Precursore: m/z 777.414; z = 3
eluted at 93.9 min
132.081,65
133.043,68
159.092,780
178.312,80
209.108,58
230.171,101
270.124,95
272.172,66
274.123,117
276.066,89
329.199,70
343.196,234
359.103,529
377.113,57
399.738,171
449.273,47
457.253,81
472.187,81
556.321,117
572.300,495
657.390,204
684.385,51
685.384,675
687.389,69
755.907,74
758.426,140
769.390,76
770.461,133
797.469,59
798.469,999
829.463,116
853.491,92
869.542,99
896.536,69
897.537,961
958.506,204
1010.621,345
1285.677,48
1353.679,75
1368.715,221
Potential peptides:
- (+229.16)-AGELSAAEIDNLM(+15.99)TIVANPR	0.90
Modified residues: a TMT 6/10/11-plex tag on the N-terminus and oxidation on M13
Elemental formula: C96[13C]4H169N26[15N]O34S
Intensity explained: 12%
Bond coverage: 7 of 19
Neutral mass: 2329.220 Da
Order taken from the database: A1-S5, I9-I15, A17-N18, P19-R20
Interpreted peaks: 958.506 b8, 758.426 b6, 556.321 y5, 829.463 b7, 230.171 intact tag, 853.491 y8-CH4SO, 457.253 y4, 687.389 b5, 272.172 y2

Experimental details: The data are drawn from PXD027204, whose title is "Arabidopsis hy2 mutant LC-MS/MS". The material is from Arabidopsis thaliana. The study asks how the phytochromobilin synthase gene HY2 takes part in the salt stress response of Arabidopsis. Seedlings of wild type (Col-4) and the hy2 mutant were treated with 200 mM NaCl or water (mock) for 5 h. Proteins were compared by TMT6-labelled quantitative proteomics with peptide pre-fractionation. The sample: strain: Col-4; material: seedlings; genotype: wild type; medium: half-strength Murashige and Skoog, 1% sucrose, agar; fraction: 5. The digest was prepared with trypsin. How were the spectra acquired? On Orbitrap Fusion Lumos, using HCD.